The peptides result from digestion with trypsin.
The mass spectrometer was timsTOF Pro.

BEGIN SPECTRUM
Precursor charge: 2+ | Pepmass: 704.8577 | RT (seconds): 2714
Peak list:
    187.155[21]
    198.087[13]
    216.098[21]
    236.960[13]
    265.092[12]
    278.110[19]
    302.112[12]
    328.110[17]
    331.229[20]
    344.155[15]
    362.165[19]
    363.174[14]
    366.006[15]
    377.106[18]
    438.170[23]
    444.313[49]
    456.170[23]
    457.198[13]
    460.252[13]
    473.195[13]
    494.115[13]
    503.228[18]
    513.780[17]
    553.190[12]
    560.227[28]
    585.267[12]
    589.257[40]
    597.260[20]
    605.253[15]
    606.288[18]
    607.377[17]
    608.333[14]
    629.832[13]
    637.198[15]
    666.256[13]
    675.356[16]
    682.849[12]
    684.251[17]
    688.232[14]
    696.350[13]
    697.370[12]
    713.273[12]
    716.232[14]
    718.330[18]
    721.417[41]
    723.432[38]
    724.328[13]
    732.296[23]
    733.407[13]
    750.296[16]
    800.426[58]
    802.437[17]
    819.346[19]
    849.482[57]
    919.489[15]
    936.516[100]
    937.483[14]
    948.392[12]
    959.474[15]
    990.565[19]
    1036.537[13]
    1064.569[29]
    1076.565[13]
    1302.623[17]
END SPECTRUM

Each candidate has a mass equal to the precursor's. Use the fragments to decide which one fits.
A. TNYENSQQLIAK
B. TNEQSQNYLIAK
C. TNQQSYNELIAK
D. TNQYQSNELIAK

B
Per candidate, the matched b and y ions number 3 for A, 10 for B, 5 for C and 4 for D.

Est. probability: 99%
Peak annotations:
936.516: y8
849.482: y7
444.313: y4
721.417: y6
1064.569: y9
560.227: b5
456.170: b4-NH3
216.098: b2
331.229: y3
328.110: b3-NH3
607.377: y5
344.155: int. QSQ
919.489: y8-NH3
473.195: b4
696.350: prec-NH3^2
198.087: b2-H2O
460.252: y8-NH3^2